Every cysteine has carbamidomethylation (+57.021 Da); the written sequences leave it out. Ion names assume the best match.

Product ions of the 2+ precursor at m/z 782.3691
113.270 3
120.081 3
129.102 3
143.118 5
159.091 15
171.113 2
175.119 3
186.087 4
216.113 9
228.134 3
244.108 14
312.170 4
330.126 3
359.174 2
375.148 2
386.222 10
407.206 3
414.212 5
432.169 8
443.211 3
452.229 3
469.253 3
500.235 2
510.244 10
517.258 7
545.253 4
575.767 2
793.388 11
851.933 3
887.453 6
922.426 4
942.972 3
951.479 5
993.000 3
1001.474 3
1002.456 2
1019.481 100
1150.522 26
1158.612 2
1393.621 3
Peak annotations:
ion	m/z
y1	175.12
y3	407.21
y7	793.39
y8	922.43
y9	1019.48
y9++	510.24
y10	1150.52
y10++	575.77
y12	1393.62
b2	171.11
b3	228.13
b4	414.21
b5	545.25
y9-H2O	1001.47
y9-NH3	1002.46
a2	143.12
a5	517.26
int GW-CO	216.11
int GW	244.11
int GWM	375.15
imm(W)	159.09
Leading candidate: GIGWMPEGSIEMTR
Match confidence: 99%
Modified residues: none | Calculated mass: 1562.7221 Da | Precursor mass error: +1.0 ppm | Intensity explained: 76% | Bonds covered: 8 of 13 | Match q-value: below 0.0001 | Protein match: Nebulin (Neb, A0A571BF58) | Taxon: Mus musculus | Residues whose order the peaks leave open: G1-I2, G8-E11, M12-T13

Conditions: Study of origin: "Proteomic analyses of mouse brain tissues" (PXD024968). This sample is of Mus musculus origin. Protein digestion was performed with trypsin. Which instrument and fragmentation? Q Exactive HF and HCD.